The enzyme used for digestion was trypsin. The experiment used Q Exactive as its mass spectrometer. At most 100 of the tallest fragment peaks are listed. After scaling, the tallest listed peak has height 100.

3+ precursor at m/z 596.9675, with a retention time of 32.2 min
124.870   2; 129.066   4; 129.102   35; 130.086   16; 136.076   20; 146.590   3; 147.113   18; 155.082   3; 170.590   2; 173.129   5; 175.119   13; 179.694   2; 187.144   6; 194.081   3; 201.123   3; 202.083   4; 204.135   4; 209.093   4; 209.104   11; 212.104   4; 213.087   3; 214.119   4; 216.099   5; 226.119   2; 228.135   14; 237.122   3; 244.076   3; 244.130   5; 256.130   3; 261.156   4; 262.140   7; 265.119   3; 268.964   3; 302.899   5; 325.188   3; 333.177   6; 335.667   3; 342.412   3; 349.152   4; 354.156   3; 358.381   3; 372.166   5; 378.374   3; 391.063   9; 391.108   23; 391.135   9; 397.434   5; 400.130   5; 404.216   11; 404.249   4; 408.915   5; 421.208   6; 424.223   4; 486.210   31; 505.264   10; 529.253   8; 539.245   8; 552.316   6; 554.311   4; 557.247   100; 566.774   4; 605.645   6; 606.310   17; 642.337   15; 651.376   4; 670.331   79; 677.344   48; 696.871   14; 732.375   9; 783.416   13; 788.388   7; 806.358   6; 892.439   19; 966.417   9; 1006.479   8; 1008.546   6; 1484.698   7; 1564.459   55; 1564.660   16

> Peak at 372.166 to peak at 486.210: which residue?
A difference of 114.044 is observed; it matches asparagine (N), residue mass 114.043.

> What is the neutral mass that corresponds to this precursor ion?
In daltons, 1787.881, from (m/z − 1.00728) × 3.

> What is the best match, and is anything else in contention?
* HAYNAIINSQATTAADK	99%

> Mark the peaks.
{"y(1)-H2O": 129.102, "y(1)-NH3": 130.086, "immonium Y": 136.076, "y(1)": 147.113, "internal NS": 202.083, "b(2)": 209.104, "internal SQ": 216.099, "internal IN": 228.135, "y(2)-H2O": 244.130, "y(2)": 262.140, "y(3)": 333.177, "b(6)^2+": 335.667, "internal AYN": 349.152, "b(3)-H2O": 354.156, "b(3)": 372.166, "y(4)": 404.216, "b(4)": 486.210, "y(5)": 505.264, "a(5)": 529.253, "b(5)": 557.247, "y(6)": 606.310, "a(6)": 642.337, "b(6)": 670.331, "y(7)": 677.344, "b(7)": 783.416, "y(9)": 892.439, "y(10)": 1006.479}

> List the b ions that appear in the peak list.
b2, b3, b4, b5, b6 and b7.

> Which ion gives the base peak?
What appears at m/z 557.247 is b(5), namely the first 5 residues (HAYNA), charge 1+.